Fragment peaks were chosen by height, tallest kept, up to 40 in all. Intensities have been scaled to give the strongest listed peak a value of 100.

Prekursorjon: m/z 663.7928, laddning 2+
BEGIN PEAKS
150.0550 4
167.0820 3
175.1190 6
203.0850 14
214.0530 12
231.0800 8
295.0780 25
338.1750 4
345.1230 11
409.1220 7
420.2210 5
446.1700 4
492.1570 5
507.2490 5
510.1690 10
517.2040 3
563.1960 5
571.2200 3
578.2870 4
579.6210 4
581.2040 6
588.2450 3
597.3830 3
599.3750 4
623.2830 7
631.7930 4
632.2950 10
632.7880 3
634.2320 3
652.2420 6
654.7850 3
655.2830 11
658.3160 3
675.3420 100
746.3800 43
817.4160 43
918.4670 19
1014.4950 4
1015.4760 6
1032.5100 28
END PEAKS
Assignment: M(ox)M(ox)NTAAPASSSAR - almost certain
Elemental formula: C50H87N17O21S2; Intensity explained: 85%; Neutral mass: 1325.571 Da; Residues the ladder does not order: S10-A12
Assigned peaks: y1 175.1190, y4 420.2210, y5 507.2490, y6 578.2870, y7 675.3420, y7 2+ 338.1750, y8 746.3800, y9 817.4160, y10 918.4670, y11 1032.5100, b2 295.0780, b3 409.1220, b4 510.1690, b5 581.2040, b6 652.2420, y7-NH3 658.3160, y11-H2O 1014.4950, y11-NH3 1015.4760, b2-CH4SO 231.0800, b3-CH4SO 345.1230, b4-CH4SO 446.1700, b4-H2O 492.1570, b5-CH4SO 517.2040, b5-H2O 563.1960, b6-CH4SO 588.2450, b6-H2O 634.2320, p-CH4SO 2+ 631.7930, p-H2O 2+ 654.7850, p-NH3 2+ 655.2830

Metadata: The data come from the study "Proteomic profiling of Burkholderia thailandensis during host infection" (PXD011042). Species listed for the study: Homo sapiens and Burkholderia thailandensis. Click reaction with biotin-alkyne and streptavidin enrichment; short SDS-PAGE lane cut into 10 bands, in-gel trypsin digestion; nanoLC C18 coupled to Q Exactive, data-dependent top-15, label-free spectral counting. Sample conditions: extract: total lysate (input); fraction: gel band 9. The digestion used trypsin. The experiment used Q Exactive as its mass spectrometer.